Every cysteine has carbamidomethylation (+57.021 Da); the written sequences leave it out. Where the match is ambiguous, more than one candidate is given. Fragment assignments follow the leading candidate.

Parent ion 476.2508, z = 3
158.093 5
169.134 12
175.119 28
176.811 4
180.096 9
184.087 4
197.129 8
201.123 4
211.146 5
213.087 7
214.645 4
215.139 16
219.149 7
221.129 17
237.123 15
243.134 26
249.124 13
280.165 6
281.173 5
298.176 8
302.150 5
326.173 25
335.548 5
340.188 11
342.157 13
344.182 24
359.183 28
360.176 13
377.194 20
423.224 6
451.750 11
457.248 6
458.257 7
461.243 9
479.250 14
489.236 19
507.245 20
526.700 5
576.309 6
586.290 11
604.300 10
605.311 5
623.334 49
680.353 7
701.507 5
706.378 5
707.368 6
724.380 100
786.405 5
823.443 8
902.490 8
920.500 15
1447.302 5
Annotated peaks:
175.119,y1
377.194,y2
623.334,y4
724.380,y5
823.443,y6
920.500,y7
243.134,b2
344.182,b3
507.245,b4
604.300,b5
158.093,y1-NH3
359.183,y2-H2O
902.490,y7-H2O
451.750,y7-H2O(2+)
326.173,b3-H2O
489.236,b4-H2O
586.290,b5-H2O
786.405,b7-H2O
215.139,a2
479.250,a4
169.134,internal PV-CO
197.129,internal PV
201.123,internal VT
221.129,internal TF-CO
249.124,internal TF
280.165,internal PVT-H2O
298.176,internal PVT
302.150,internal VW[+15.9949]
461.243,internal TYPV
Matches:
#1 IETYPVTFVW[+15.9949]R - very likely
Calculated mass: 1425.7293 Da
Matched intensity: 76%
Source protein: Vitellogenin (RvY_01073-1, A0A1D1UL42)
Location: 1078-1088
Taxon: Ramazzottius varieornatus
Residues the ladder does not order: I1-E2, F8-V9

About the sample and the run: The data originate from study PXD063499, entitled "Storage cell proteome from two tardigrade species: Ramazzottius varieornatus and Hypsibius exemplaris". The study covers Ramazzottius varieornatus and Hypsibius exemplaris. Sample conditions: material: storage cells; treatment: starved 48 h. Digestion: trypsin. Data were collected with HCD fragmentation on Orbitrap Exploris 480.